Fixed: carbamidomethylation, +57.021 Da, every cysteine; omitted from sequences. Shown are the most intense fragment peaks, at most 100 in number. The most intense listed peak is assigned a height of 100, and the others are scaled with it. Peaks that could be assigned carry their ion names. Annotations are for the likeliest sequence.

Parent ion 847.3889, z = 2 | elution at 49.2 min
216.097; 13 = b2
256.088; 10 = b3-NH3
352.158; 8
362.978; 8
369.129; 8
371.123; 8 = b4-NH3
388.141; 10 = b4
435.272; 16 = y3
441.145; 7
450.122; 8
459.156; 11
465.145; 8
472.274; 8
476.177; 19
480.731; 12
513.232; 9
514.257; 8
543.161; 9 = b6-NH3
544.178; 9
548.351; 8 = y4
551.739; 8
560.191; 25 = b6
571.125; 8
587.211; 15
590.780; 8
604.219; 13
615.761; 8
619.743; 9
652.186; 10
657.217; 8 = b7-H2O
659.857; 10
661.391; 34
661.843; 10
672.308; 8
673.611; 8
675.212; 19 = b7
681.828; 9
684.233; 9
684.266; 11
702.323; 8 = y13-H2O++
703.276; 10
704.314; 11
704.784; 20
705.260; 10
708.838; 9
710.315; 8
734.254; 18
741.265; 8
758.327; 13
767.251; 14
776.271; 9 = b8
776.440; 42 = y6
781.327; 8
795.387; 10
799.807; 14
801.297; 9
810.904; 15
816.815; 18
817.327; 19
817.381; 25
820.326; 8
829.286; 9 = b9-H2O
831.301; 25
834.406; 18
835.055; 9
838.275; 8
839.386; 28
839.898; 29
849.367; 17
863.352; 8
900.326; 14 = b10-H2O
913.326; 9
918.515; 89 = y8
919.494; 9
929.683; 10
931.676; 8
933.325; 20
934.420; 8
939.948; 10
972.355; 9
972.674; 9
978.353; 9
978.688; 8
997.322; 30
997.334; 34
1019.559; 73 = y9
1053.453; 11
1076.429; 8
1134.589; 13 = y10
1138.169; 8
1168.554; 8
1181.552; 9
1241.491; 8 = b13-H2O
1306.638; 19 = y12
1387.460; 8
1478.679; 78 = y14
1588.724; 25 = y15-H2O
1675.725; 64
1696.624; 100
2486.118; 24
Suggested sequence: SQGDGDDTAANNIIFR [probable, 95%]
Modifications: none
Molecular formula: C69H108N22O28
Calculated mass: 1692.7703 Da
Mass error: -4.2 ppm
Share of listed intensity explained: 32%
Backbone bonds with an ion: 8 of 15
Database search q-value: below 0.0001

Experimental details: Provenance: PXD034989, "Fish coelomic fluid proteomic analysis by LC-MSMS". Cleavage enzyme: trypsin. The instrument was timsTOF Pro.